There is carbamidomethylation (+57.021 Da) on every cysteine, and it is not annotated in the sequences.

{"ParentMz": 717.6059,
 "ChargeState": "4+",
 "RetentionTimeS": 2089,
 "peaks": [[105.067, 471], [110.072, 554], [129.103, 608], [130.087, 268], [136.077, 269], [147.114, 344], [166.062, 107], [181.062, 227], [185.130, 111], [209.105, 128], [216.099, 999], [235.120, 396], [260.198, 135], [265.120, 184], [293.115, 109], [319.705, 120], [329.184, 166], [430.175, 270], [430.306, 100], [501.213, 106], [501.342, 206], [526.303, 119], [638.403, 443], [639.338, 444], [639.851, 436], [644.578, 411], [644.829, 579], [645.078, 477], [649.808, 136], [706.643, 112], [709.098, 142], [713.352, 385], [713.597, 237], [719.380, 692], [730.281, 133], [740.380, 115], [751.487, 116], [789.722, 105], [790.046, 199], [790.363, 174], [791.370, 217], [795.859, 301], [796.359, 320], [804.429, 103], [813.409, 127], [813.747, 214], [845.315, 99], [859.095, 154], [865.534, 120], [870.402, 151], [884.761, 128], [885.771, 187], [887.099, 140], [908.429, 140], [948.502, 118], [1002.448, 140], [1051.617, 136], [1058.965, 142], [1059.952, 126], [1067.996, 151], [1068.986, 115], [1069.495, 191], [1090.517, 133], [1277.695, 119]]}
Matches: {"YEHANDDKSSLKSDPEGENIHAGLLK": "very high"}
Error: +7.4 ppm
Share of listed intensity explained: 53%
Bond coverage: 16 of 25
From protein: Pyridoxal-dependent decarboxylase domain-containing protein 1 (PDXDC1, Q6P996)
Residues: 525-550
Taxon: Homo sapiens
Measured neutral mass: 2866.394 Da
Stretches of unproven order: Y1-E2, N5-D6, K8-L11, S13-D14, P15-E16, G17-E18, G23-L24
Fragment annotation: imm H (110.07) | y1-H2O (129.10) | y1-NH3 (130.09) | imm Y (136.08) | y1 (147.11) | y2 (260.20) | a2 (265.12) | b2 (293.12) | y6++ (319.71) | b3 (430.18) | y4 (430.31) | b4 (501.21) | y5 (501.34) | y10++ (526.30) | y6 (638.40) | y24++++ (644.58) | y24++++ isotope (644.83) | y24++++ 2nd isotope (645.08) | p-NH3++++ (713.35) | p-NH3++++ isotope (713.60) | b6 (730.28) | y14++ (740.38) | y7 (751.49) | b14++ (795.86) | b14++ isotope (796.36) | y15++ (804.43) | y23+++ (813.41) | y23+++ isotope (813.75) | b7 (845.32) | y24+++ (859.10) | y8 (865.53) | b19++ (1058.97) | y12 (1277.70)

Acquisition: The sample was prepared from Homo sapiens. Experimental condition: extract: whole proteome; method: triplex SILAC (light/medium/heavy), basic reversed-phase fractionation, Q Exactive; silac mix: light DMSO, medium lenalidomide 1 uM, heavy lenalidomide 10 uM; fraction: 16. The peptides result from digestion with trypsin. Fragmented by HCD.